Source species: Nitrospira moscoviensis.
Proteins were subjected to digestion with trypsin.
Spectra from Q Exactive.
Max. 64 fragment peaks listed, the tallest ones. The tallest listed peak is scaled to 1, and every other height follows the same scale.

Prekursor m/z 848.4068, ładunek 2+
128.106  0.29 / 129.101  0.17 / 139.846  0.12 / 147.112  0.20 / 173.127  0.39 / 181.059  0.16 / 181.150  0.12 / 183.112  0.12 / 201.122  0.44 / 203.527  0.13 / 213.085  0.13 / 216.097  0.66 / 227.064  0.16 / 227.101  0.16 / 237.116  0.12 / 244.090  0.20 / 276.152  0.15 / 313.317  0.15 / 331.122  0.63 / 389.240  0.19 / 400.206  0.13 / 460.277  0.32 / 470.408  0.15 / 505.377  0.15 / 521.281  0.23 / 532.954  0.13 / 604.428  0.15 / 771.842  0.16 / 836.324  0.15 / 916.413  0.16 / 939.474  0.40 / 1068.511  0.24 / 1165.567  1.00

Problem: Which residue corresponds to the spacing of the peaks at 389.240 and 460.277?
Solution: It works out to 71.037, which fits alanine (A) (residue mass 71.037).

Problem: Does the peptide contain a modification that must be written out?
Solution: The answer is no.

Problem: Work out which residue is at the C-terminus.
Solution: K (lysine).

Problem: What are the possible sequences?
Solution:
#1 VTSQDPESTYQALEK	0.99

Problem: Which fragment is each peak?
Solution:
- 147.112: y1
- 276.152: y2
- 389.240: y3
- 460.277: y4
- 939.474: y8
- 1068.511: y9
- 1165.567: y10
- 201.122: b2
- 129.101: y1-H2O
- 183.112: b2-H2O
- 173.127: a2
- 213.085: int(DP)
- 216.097: int(SQ)
- 227.101: int(PE)
- 244.090: int(QD)
- 331.122: int(SQD)